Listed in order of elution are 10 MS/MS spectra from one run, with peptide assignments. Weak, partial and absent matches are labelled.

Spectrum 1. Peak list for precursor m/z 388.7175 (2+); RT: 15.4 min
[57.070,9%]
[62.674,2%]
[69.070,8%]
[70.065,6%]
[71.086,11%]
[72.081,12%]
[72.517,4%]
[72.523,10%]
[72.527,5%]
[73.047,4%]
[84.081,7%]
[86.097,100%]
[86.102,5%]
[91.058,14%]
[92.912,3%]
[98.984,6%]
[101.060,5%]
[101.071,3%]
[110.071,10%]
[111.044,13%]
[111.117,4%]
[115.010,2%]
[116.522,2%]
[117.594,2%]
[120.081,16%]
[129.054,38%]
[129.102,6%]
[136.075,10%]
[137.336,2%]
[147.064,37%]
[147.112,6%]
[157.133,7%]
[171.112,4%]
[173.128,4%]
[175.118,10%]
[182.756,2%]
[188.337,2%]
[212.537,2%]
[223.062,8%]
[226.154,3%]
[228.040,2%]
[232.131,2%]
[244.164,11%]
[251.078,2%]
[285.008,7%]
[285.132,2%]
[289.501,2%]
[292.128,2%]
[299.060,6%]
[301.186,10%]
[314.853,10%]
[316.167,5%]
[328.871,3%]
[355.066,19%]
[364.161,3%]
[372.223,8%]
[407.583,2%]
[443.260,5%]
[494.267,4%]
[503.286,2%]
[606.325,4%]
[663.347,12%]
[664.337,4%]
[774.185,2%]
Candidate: IGYAAGPK
Confidence: high, 99%
Matched intensity: 37%
Species: Nitrospira moscoviensis
Precursor neutral mass: 775.420 Da
Ion assignments:
[57.070,9%] <?>
[62.674,2%] <?>
[69.070,8%] <?>
[70.065,6%] <immonium P>
[71.086,11%] <?>
[72.081,12%] <?>
[72.517,4%] <?>
[72.523,10%] <?>
[72.527,5%] <?>
[73.047,4%] <?>
[84.081,7%] <immonium K-17>
[86.097,100%] <immonium L/I>
[86.102,5%] <?>
[91.058,14%] <?>
[92.912,3%] <?>
[98.984,6%] <?>
[101.060,5%] <?>
[101.071,3%] <?>
[110.071,10%] <?>
[111.044,13%] <?>
[111.117,4%] <?>
[115.010,2%] <?>
[116.522,2%] <?>
[117.594,2%] <?>
[120.081,16%] <?>
[129.054,38%] <?>
[129.102,6%] <y1-18>
[136.075,10%] <immonium Y>
[137.336,2%] <?>
[147.064,37%] <?>
[147.112,6%] <y1>
[157.133,7%] <?>
[171.112,4%] <b2>
[173.128,4%] <?>
[175.118,10%] <?>
[182.756,2%] <?>
[188.337,2%] <?>
[212.537,2%] <?>
[223.062,8%] <?>
[226.154,3%] <y2-18>
[228.040,2%] <?>
[232.131,2%] <?>
[244.164,11%] <y2>
[251.078,2%] <?>
[285.008,7%] <?>
[285.132,2%] <?>
[289.501,2%] <?>
[292.128,2%] <int GYA>
[299.060,6%] <?>
[301.186,10%] <y3>
[314.853,10%] <?>
[316.167,5%] <b3-18>
[328.871,3%] <?>
[355.066,19%] <?>
[364.161,3%] <?>
[372.223,8%] <y4>
[407.583,2%] <?>
[443.260,5%] <y5>
[494.267,4%] <?>
[503.286,2%] <?>
[606.325,4%] <y6>
[663.347,12%] <y7>
[664.337,4%] <?>
[774.185,2%] <?>

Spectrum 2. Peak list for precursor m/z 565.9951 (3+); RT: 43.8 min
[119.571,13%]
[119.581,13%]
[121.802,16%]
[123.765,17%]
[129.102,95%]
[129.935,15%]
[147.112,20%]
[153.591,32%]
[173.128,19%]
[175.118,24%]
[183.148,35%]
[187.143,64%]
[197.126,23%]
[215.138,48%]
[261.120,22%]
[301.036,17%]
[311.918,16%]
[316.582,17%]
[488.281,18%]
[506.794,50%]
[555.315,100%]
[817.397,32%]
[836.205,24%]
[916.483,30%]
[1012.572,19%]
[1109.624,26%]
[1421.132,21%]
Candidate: KVYPVPPAIDKEIAR
Confidence: fairly high, 90%
Matched intensity: 29%
Species: Nitrospira moscoviensis
Precursor neutral mass: 1694.963 Da
Ion assignments:
[119.571,13%] <?>
[119.581,13%] <?>
[121.802,16%] <?>
[123.765,17%] <?>
[129.102,95%] <?>
[129.935,15%] <?>
[147.112,20%] <?>
[153.591,32%] <?>
[173.128,19%] <?>
[175.118,24%] <y1>
[183.148,35%] <?>
[187.143,64%] <?>
[197.126,23%] <?>
[215.138,48%] <?>
[261.120,22%] <?>
[301.036,17%] <?>
[311.918,16%] <?>
[316.582,17%] <?>
[488.281,18%] <b4>
[506.794,50%] <y9(2+)>
[555.315,100%] <y10(2+)>
[817.397,32%] <?>
[836.205,24%] <?>
[916.483,30%] <?>
[1012.572,19%] <y9>
[1109.624,26%] <y10>
[1421.132,21%] <?>

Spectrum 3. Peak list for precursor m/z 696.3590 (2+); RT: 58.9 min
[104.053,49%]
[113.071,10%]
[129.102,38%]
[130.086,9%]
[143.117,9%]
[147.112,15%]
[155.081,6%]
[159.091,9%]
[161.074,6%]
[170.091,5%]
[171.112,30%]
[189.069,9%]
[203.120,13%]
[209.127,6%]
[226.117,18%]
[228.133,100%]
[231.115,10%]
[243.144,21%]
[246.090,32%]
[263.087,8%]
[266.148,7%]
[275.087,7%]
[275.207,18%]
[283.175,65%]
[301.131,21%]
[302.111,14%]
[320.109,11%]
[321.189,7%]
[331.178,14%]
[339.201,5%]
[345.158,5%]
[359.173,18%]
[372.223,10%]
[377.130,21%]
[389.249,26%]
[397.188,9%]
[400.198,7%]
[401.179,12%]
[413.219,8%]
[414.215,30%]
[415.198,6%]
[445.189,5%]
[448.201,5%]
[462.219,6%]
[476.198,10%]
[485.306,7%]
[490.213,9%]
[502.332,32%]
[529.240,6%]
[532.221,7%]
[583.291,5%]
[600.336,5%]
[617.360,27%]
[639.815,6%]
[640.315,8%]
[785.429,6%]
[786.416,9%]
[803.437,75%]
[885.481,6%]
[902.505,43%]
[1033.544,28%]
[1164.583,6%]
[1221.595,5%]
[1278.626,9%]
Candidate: LGGMMVWDLNKK
Confidence: high, 99%
Matched intensity: 77%
Precursor neutral mass: 1390.703 Da
Ion assignments:
[104.053,49%] <immonium M>
[113.071,10%] <?>
[129.102,38%] <y1-18>
[130.086,9%] <y1-17>
[143.117,9%] <a2>
[147.112,15%] <y1>
[155.081,6%] <?>
[159.091,9%] <immonium W>
[161.074,6%] <int GM-28>
[170.091,5%] <?>
[171.112,30%] <b2>
[189.069,9%] <int GM>
[203.120,13%] <int MV-28>
[209.127,6%] <?>
[226.117,18%] <?>
[228.133,100%] <b3>
[231.115,10%] <int MV>
[243.144,21%] <int NK>
[246.090,32%] <int GGM>
[263.087,8%] <int MM>
[266.148,7%] <?>
[275.087,7%] <?>
[275.207,18%] <y2>
[283.175,65%] <?>
[301.131,21%] <?>
[302.111,14%] <int WD>
[320.109,11%] <int GMM>
[321.189,7%] <?>
[331.178,14%] <a4>
[339.201,5%] <?>
[345.158,5%] <?>
[359.173,18%] <b4>
[372.223,10%] <y3-17>
[377.130,21%] <int GGMM>
[389.249,26%] <y3>
[397.188,9%] <?>
[400.198,7%] <?>
[401.179,12%] <int VWD>
[413.219,8%] <?>
[414.215,30%] <?>
[415.198,6%] <int WDL>
[445.189,5%] <?>
[448.201,5%] <?>
[462.219,6%] <a5>
[476.198,10%] <?>
[485.306,7%] <y4-17>
[490.213,9%] <b5>
[502.332,32%] <y4>
[529.240,6%] <int WDLN>
[532.221,7%] <int MVWD>
[583.291,5%] <?>
[600.336,5%] <y5-17>
[617.360,27%] <y5>
[639.815,6%] <y11(2+)>
[640.315,8%] <y11(2+)+i>
[785.429,6%] <y6-18>
[786.416,9%] <y6-17>
[803.437,75%] <y6>
[885.481,6%] <y7-17>
[902.505,43%] <y7>
[1033.544,28%] <y8>
[1164.583,6%] <y9>
[1221.595,5%] <y10>
[1278.626,9%] <y11>

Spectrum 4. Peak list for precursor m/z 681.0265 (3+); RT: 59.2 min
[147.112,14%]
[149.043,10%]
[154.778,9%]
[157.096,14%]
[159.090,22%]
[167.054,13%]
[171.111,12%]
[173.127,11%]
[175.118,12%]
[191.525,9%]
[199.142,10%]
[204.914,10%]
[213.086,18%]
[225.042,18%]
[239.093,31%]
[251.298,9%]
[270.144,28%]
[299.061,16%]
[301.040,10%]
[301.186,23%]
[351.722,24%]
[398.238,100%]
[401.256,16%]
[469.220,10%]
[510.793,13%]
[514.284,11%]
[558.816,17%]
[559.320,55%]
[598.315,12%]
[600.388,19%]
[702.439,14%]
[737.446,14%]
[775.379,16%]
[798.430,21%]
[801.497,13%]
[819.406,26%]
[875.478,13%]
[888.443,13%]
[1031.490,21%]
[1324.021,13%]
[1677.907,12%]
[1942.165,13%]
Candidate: GAQPTHLNPDLVSLAEPPGK
Confidence: fairly high, 90%
Matched intensity: 28%
Species: Nitrospira moscoviensis
Precursor neutral mass: 2040.058 Da
Ion assignments:
[147.112,14%] <y1>
[149.043,10%] <?>
[154.778,9%] <?>
[157.096,14%] <?>
[159.090,22%] <?>
[167.054,13%] <?>
[171.111,12%] <?>
[173.127,11%] <?>
[175.118,12%] <?>
[191.525,9%] <?>
[199.142,10%] <?>
[204.914,10%] <?>
[213.086,18%] <?>
[225.042,18%] <?>
[239.093,31%] <?>
[251.298,9%] <?>
[270.144,28%] <?>
[299.061,16%] <?>
[301.040,10%] <?>
[301.186,23%] <y3>
[351.722,24%] <?>
[398.238,100%] <y4>
[401.256,16%] <?>
[469.220,10%] <?>
[510.793,13%] <?>
[514.284,11%] <?>
[558.816,17%] <?>
[559.320,55%] <?>
[598.315,12%] <y6>
[600.388,19%] <?>
[702.439,14%] <?>
[737.446,14%] <?>
[775.379,16%] <?>
[798.430,21%] <y8>
[801.497,13%] <?>
[819.406,26%] <b8>
[875.478,13%] <?>
[888.443,13%] <?>
[1031.490,21%] <b10>
[1324.021,13%] <?>
[1677.907,12%] <?>
[1942.165,13%] <?>

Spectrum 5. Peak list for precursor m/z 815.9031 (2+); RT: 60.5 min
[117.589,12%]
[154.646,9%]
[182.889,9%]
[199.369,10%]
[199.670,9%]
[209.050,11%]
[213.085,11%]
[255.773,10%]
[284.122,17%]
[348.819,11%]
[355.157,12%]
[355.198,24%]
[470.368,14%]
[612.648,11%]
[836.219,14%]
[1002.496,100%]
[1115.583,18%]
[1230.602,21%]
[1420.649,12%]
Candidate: ETAVDIPEQVC[Carbamidomethyl]ITR
Confidence: low, 60%
Also possible: none of these (low, 40%)
Precursor neutral mass: 1629.792 Da
Ion assignments:
[117.589,12%] <?>
[154.646,9%] <?>
[182.889,9%] <?>
[199.369,10%] <?>
[199.670,9%] <?>
[209.050,11%] <?>
[213.085,11%] <b2-18>
[255.773,10%] <?>
[284.122,17%] <b3-18>
[348.819,11%] <?>
[355.157,12%] <?>
[355.198,24%] <?>
[470.368,14%] <?>
[612.648,11%] <?>
[836.219,14%] <?>
[1002.496,100%] <y8>
[1115.583,18%] <y9>
[1230.602,21%] <y10>
[1420.649,12%] <?>

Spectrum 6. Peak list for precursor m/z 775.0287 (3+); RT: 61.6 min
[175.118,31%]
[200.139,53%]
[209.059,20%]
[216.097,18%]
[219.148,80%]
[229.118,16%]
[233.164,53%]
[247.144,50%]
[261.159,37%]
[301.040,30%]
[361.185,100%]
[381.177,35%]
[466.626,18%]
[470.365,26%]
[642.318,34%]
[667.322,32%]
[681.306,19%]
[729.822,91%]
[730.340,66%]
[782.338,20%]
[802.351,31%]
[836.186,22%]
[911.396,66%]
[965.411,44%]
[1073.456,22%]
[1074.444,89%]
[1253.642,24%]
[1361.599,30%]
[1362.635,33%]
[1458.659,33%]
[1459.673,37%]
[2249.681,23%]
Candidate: LFSQGFNAPPGEIYC[Carbamidomethyl]GTEAHK
Confidence: fairly high, 90%
Matched intensity: 28%
Species: Nitrospira moscoviensis
Precursor neutral mass: 2322.064 Da
Ion assignments:
[175.118,31%] <?>
[200.139,53%] <?>
[209.059,20%] <?>
[216.097,18%] <?>
[219.148,80%] <?>
[229.118,16%] <?>
[233.164,53%] <a2>
[247.144,50%] <?>
[261.159,37%] <b2>
[301.040,30%] <?>
[361.185,100%] <?>
[381.177,35%] <int PPGE>
[466.626,18%] <?>
[470.365,26%] <?>
[642.318,34%] <y6>
[667.322,32%] <?>
[681.306,19%] <y12(2+)>
[729.822,91%] <?>
[730.340,66%] <?>
[782.338,20%] <?>
[802.351,31%] <y7>
[836.186,22%] <?>
[911.396,66%] <?>
[965.411,44%] <y8>
[1073.456,22%] <?>
[1074.444,89%] <?>
[1253.642,24%] <?>
[1361.599,30%] <y12>
[1362.635,33%] <?>
[1458.659,33%] <y13>
[1459.673,37%] <y13+i>
[2249.681,23%] <?>

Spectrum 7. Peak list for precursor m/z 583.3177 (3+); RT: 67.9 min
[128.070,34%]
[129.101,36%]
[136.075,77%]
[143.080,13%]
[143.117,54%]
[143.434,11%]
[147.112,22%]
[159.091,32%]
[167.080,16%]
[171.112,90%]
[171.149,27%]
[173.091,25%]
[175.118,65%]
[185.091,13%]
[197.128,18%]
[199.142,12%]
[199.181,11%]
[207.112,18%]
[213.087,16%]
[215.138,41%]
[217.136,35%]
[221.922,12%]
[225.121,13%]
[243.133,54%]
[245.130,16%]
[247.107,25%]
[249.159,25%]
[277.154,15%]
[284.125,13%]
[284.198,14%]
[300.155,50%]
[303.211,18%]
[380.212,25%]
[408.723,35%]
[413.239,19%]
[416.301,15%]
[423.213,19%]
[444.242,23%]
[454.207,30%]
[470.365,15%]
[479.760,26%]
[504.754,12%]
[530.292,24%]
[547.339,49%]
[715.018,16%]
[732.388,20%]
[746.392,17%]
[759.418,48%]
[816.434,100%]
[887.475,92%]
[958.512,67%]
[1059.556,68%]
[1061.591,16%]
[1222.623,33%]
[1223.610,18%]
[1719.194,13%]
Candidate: IGLELYTAAGPDMIKR
Confidence: high, 99%
Matched intensity: 72%
Species: Nitrospira moscoviensis
Precursor neutral mass: 1746.931 Da
Ion assignments:
[128.070,34%] <?>
[129.101,36%] <?>
[136.075,77%] <immonium Y>
[143.080,13%] <int AA>
[143.117,54%] <a2>
[143.434,11%] <?>
[147.112,22%] <?>
[159.091,32%] <?>
[167.080,16%] <?>
[171.112,90%] <b2>
[171.149,27%] <?>
[173.091,25%] <int TA>
[175.118,65%] <y1>
[185.091,13%] <int PD-28>
[197.128,18%] <?>
[199.142,12%] <?>
[199.181,11%] <?>
[207.112,18%] <?>
[213.087,16%] <int PD>
[215.138,41%] <int LE-28>
[217.136,35%] <int MI-28>
[221.922,12%] <?>
[225.121,13%] <int LE-18>
[243.133,54%] <int LE>
[245.130,16%] <int MI>
[247.107,25%] <?>
[249.159,25%] <int LY-28>
[277.154,15%] <int LY>
[284.125,13%] <?>
[284.198,14%] <b3>
[300.155,50%] <int GLE>
[303.211,18%] <y2>
[380.212,25%] <y6(2+)>
[408.723,35%] <y7(2+)>
[413.239,19%] <b4>
[416.301,15%] <y3>
[423.213,19%] <?>
[444.242,23%] <y8(2+)>
[454.207,30%] <?>
[470.365,15%] <?>
[479.760,26%] <y9(2+)>
[504.754,12%] <?>
[530.292,24%] <?>
[547.339,49%] <y4>
[715.018,16%] <?>
[732.388,20%] <?>
[746.392,17%] <?>
[759.418,48%] <y6>
[816.434,100%] <y7>
[887.475,92%] <y8>
[958.512,67%] <y9>
[1059.556,68%] <y10>
[1061.591,16%] <?>
[1222.623,33%] <y11>
[1223.610,18%] <?>
[1719.194,13%] <?>

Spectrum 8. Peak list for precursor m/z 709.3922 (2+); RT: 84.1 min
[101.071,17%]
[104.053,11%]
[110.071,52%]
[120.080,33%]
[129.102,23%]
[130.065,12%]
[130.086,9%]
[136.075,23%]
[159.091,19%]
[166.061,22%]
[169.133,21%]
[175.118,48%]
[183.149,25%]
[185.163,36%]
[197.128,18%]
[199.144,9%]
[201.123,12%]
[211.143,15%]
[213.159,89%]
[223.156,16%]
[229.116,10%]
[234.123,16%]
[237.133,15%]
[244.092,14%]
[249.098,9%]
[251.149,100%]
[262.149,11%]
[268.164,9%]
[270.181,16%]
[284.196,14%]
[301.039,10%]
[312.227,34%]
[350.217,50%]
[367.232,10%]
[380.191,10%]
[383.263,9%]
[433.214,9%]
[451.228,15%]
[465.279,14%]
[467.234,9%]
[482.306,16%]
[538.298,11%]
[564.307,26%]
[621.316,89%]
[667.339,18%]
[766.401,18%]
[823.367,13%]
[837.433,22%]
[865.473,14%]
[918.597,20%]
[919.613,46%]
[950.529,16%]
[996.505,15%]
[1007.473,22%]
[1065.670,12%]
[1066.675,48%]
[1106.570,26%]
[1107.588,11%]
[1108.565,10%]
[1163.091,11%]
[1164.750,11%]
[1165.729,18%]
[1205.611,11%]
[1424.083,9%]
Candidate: VLVVAISDPFMAR
Confidence: fairly high, 90%
Matched intensity: 30%
Species: Nitrospira moscoviensis
Precursor neutral mass: 1416.770 Da
Ion assignments:
[101.071,17%] <?>
[104.053,11%] <immonium M>
[110.071,52%] <?>
[120.080,33%] <immonium F>
[129.102,23%] <?>
[130.065,12%] <?>
[130.086,9%] <?>
[136.075,23%] <?>
[159.091,19%] <?>
[166.061,22%] <?>
[169.133,21%] <?>
[175.118,48%] <y1>
[183.149,25%] <?>
[185.163,36%] <a2>
[197.128,18%] <?>
[199.144,9%] <?>
[201.123,12%] <?>
[211.143,15%] <?>
[213.159,89%] <b2>
[223.156,16%] <?>
[229.116,10%] <?>
[234.123,16%] <?>
[237.133,15%] <?>
[244.092,14%] <?>
[249.098,9%] <?>
[251.149,100%] <?>
[262.149,11%] <?>
[268.164,9%] <?>
[270.181,16%] <int VVA>
[284.196,14%] <int VAI>
[301.039,10%] <?>
[312.227,34%] <b3>
[350.217,50%] <?>
[367.232,10%] <?>
[380.191,10%] <?>
[383.263,9%] <int LVVA>
[433.214,9%] <?>
[451.228,15%] <?>
[465.279,14%] <?>
[467.234,9%] <?>
[482.306,16%] <?>
[538.298,11%] <?>
[564.307,26%] <?>
[621.316,89%] <y5>
[667.339,18%] <?>
[766.401,18%] <?>
[823.367,13%] <y7>
[837.433,22%] <?>
[865.473,14%] <?>
[918.597,20%] <?>
[919.613,46%] <?>
[950.529,16%] <?>
[996.505,15%] <?>
[1007.473,22%] <?>
[1065.670,12%] <?>
[1066.675,48%] <?>
[1106.570,26%] <y10>
[1107.588,11%] <?>
[1108.565,10%] <?>
[1163.091,11%] <?>
[1164.750,11%] <?>
[1165.729,18%] <?>
[1205.611,11%] <?>
[1424.083,9%] <?>
Probably mixed in: LHVFPILLPPLR (2+), giving 251.149 = b2, 350.217 = b3, 482.306 = y4, 1065.670 = y9, 1164.750 = y10

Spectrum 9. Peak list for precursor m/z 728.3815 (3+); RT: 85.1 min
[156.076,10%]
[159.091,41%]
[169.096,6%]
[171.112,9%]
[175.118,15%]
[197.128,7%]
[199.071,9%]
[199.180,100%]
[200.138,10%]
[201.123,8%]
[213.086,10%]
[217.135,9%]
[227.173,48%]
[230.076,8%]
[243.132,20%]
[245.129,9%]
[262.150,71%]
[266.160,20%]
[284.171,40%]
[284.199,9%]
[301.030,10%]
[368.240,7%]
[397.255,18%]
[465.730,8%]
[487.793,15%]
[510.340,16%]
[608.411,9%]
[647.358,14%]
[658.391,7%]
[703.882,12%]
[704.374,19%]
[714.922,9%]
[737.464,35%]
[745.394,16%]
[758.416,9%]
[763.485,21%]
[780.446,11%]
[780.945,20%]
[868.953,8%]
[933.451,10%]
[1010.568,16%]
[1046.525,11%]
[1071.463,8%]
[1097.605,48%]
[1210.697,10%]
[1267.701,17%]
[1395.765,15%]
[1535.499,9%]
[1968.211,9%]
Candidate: ILETDSEGAGISSWGAVLLHK
Confidence: high, 99%
Matched intensity: 53%
Species: Nitrospira moscoviensis
Precursor neutral mass: 2182.123 Da
Ion assignments:
[156.076,10%] <?>
[159.091,41%] <immonium W>
[169.096,6%] <?>
[171.112,9%] <int GI>
[175.118,15%] <?>
[197.128,7%] <?>
[199.071,9%] <?>
[199.180,100%] <a2>
[200.138,10%] <?>
[201.123,8%] <int IS>
[213.086,10%] <?>
[217.135,9%] <?>
[227.173,48%] <b2>
[230.076,8%] <?>
[243.132,20%] <int LE>
[245.129,9%] <?>
[262.150,71%] <?>
[266.160,20%] <y2-18>
[284.171,40%] <y2>
[284.199,9%] <?>
[301.030,10%] <?>
[368.240,7%] <?>
[397.255,18%] <y3>
[465.730,8%] <?>
[487.793,15%] <?>
[510.340,16%] <y4>
[608.411,9%] <?>
[647.358,14%] <?>
[658.391,7%] <?>
[703.882,12%] <?>
[704.374,19%] <?>
[714.922,9%] <?>
[737.464,35%] <y7>
[745.394,16%] <?>
[758.416,9%] <?>
[763.485,21%] <?>
[780.446,11%] <?>
[780.945,20%] <?>
[868.953,8%] <?>
[933.451,10%] <?>
[1010.568,16%] <y9>
[1046.525,11%] <?>
[1071.463,8%] <?>
[1097.605,48%] <y10>
[1210.697,10%] <y11>
[1267.701,17%] <y12>
[1395.765,15%] <y14>
[1535.499,9%] <?>
[1968.211,9%] <?>

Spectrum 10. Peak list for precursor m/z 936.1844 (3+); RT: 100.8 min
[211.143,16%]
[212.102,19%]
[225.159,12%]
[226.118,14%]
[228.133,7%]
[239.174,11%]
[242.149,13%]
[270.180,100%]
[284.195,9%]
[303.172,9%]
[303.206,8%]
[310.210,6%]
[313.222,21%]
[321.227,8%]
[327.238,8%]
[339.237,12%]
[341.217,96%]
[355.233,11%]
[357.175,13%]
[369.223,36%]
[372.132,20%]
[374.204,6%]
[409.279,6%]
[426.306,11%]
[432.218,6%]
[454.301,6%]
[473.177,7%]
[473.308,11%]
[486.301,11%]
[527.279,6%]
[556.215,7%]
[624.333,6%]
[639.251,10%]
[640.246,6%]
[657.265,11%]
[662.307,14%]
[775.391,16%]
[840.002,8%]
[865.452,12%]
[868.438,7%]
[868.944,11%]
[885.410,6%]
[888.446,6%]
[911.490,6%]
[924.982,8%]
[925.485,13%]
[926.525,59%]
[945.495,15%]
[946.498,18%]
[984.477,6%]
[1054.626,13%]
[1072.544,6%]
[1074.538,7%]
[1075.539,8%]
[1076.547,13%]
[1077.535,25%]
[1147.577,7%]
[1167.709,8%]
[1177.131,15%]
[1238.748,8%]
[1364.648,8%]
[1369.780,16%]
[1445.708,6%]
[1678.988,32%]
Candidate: GIVAIPNC[Carbamidomethyl]TTTPLVMALKPLQDAVGVK
Confidence: fairly high, 90%
Matched intensity: 58%
Species: Nitrospira moscoviensis
Precursor neutral mass: 2805.531 Da
Ion assignments:
[211.143,16%] <int IP>
[212.102,19%] <int PN>
[225.159,12%] <?>
[226.118,14%] <?>
[228.133,7%] <int AVG>
[239.174,11%] <?>
[242.149,13%] <int LQ>
[270.180,100%] <b3>
[284.195,9%] <int IVA>
[303.172,9%] <?>
[303.206,8%] <y3>
[310.210,6%] <int PLV>
[313.222,21%] <a4>
[321.227,8%] <?>
[327.238,8%] <?>
[339.237,12%] <int LKP>
[341.217,96%] <b4>
[355.233,11%] <?>
[357.175,13%] <int LQD>
[369.223,36%] <?>
[372.132,20%] <int PNC[Carbamidomethyl]>
[374.204,6%] <?>
[409.279,6%] <?>
[426.306,11%] <a5>
[432.218,6%] <?>
[454.301,6%] <b5>
[473.177,7%] <int PNC[Carbamidomethyl]T>
[473.308,11%] <y5>
[486.301,11%] <?>
[527.279,6%] <?>
[556.215,7%] <?>
[624.333,6%] <int PLQDAV>
[639.251,10%] <?>
[640.246,6%] <?>
[657.265,11%] <?>
[662.307,14%] <?>
[775.391,16%] <?>
[840.002,8%] <y16(2+)>
[865.452,12%] <?>
[868.438,7%] <?>
[868.944,11%] <?>
[885.410,6%] <?>
[888.446,6%] <?>
[911.490,6%] <?>
[924.982,8%] <?>
[925.485,13%] <?>
[926.525,59%] <y9>
[945.495,15%] <?>
[946.498,18%] <?>
[984.477,6%] <?>
[1054.626,13%] <y10>
[1072.544,6%] <?>
[1074.538,7%] <?>
[1075.539,8%] <?>
[1076.547,13%] <?>
[1077.535,25%] <?>
[1147.577,7%] <?>
[1167.709,8%] <y11>
[1177.131,15%] <y22(2+)>
[1238.748,8%] <y12>
[1364.648,8%] <?>
[1369.780,16%] <y13>
[1445.708,6%] <?>
[1678.988,32%] <y16>

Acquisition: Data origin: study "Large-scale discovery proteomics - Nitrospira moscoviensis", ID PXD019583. The sample is from Nitrospira moscoviensis. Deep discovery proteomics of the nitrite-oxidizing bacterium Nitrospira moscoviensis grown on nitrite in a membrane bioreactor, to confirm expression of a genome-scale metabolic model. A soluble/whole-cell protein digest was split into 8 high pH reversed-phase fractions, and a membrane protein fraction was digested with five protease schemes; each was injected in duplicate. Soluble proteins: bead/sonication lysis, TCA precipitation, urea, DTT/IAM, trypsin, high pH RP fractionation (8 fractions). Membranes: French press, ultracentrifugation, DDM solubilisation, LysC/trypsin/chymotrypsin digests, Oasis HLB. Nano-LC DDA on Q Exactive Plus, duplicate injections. Experimental condition: run type: fraction series; strain: M-1; genome: NZ_CP011801.1; material: cells; medium: NOB mineral salts medium with nitrite; setting: membrane bioreactor, steady state; extract: soluble protein fraction, high pH reversed-phase fractionated; fraction: high pH fraction 8. The digest was prepared with trypsin.